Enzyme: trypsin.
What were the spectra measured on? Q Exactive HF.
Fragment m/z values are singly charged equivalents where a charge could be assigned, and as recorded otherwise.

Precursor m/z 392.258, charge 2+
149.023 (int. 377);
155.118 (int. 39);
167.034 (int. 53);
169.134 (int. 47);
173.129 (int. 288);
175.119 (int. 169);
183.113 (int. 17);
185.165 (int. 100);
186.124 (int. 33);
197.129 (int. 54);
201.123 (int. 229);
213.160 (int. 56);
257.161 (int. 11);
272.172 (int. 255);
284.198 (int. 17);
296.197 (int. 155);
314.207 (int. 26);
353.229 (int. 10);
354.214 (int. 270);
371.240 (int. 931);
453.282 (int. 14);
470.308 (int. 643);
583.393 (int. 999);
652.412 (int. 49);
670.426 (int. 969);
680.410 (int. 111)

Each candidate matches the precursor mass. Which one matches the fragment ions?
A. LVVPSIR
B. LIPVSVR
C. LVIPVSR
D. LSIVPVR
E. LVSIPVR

D, LSIVPVR. b and y ions that find a matching peak: 3 for A, 2 for B, 3 for C, 7 for D and 4 for E.

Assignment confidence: 99%
Ions assigned: 175.119 -> y(1) | 371.240 -> y(3) | 470.308 -> y(4) | 583.393 -> y(5) | 670.426 -> y(6) | 201.123 -> b(2) | 314.207 -> b(3) | 257.161 -> y(2)-NH3 | 353.229 -> y(3)-H2O | 354.214 -> y(3)-NH3 | 453.282 -> y(4)-NH3 | 652.412 -> y(6)-H2O | 183.113 -> b(2)-H2O | 296.197 -> b(3)-H2O | 173.129 -> a(2) | 169.134 -> VP-CO internal | 185.165 -> IV-CO internal | 197.129 -> VP internal | 213.160 -> IV internal